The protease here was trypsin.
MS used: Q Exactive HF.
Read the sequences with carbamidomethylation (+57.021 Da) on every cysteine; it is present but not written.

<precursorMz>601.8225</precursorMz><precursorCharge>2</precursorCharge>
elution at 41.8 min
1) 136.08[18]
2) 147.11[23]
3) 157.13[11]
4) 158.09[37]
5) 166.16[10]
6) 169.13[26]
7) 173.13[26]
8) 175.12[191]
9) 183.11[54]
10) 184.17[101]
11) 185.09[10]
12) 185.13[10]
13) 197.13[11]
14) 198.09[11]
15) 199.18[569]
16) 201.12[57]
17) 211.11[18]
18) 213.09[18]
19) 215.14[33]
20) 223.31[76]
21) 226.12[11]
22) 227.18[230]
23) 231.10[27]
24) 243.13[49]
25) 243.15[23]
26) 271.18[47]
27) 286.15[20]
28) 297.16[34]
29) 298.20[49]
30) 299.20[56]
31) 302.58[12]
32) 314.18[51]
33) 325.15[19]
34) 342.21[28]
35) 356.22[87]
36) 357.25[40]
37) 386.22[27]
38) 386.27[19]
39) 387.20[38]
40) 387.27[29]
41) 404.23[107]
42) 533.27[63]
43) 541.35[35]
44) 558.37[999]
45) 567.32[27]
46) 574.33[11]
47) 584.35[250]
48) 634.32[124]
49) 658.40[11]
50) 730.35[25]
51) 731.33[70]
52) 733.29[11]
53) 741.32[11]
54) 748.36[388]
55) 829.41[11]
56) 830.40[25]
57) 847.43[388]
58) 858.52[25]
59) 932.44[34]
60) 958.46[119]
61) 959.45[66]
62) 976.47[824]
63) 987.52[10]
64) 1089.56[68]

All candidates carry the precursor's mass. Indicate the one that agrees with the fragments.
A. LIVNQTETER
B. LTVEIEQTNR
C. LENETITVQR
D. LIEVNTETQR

D; LIEVNTETQR. Looking at matched b and y ions, we get 4 for A, 3 for B, 3 for C and 10 for D.

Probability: 0.99
Peak identities: 976.47 y8 | 199.18 a2 | 748.36 y6 | 847.43 y7 | 227.18 b2 | 175.12 y1 | 634.32 y5 | 958.46 y8-H2O | 404.23 y3 | 356.22 b3 | 731.33 y6-NH3 | 1089.56 y9 | 959.45 y8-NH3 | 533.27 y4 | 243.13 int(IE) | 387.20 y3-NH3 | 158.09 y1-NH3 | 215.14 int(IE-CO) | 386.22 y3-H2O | 231.10 int(TE) | 830.40 y7-NH3 | 730.35 y6-H2O | 286.15 y2-NH3 | 213.09 int(TE-H2O) | 829.41 y7-H2O